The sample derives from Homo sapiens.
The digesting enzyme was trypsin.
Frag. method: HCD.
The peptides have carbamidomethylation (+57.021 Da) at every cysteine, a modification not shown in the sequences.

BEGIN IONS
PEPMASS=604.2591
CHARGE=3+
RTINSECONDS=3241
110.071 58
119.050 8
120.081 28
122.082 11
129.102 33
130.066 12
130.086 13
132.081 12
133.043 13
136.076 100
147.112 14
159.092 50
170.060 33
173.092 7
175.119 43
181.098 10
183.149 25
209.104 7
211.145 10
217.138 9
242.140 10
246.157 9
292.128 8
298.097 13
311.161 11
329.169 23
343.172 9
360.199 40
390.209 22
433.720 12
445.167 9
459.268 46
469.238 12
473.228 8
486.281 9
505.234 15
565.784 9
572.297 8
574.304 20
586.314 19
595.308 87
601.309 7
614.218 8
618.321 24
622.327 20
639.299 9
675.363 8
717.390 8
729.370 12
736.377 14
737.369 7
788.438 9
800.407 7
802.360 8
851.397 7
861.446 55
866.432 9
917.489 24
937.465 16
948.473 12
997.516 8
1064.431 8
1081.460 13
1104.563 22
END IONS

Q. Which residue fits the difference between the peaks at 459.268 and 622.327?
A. The step is 163.059; tyrosine (Y) has residue mass 163.063 and matches it.

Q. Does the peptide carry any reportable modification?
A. The answer is no.

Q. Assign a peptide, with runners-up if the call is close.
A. WFCHVDDDNYVNAR
P(correct): 99%
Lower-ranked matches: n/a

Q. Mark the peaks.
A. 110.071 = imm H, 120.081 = imm F, 133.043 = imm C(cam), 136.076 = imm Y, 159.092 = imm W, 175.119 = y1, 246.157 = y2, 343.172 = y3-NH3, 360.199 = y3, 445.167 = internal FCH, 459.268 = y4, 622.327 = y5, 736.377 = y6, 851.397 = y7, 1064.431 = y9-NH3, 1081.460 = y9

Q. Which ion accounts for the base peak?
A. Assignment for m/z 136.076: imm Y, i.e. the immonium ion of tyrosine.

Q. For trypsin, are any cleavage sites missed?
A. There are none.

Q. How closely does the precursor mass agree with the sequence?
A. The m/z calculates to 604.2582, so the error is +1.4 ppm.

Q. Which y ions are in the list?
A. y1, y2, y3, y4, y5, y6, y7 and y9.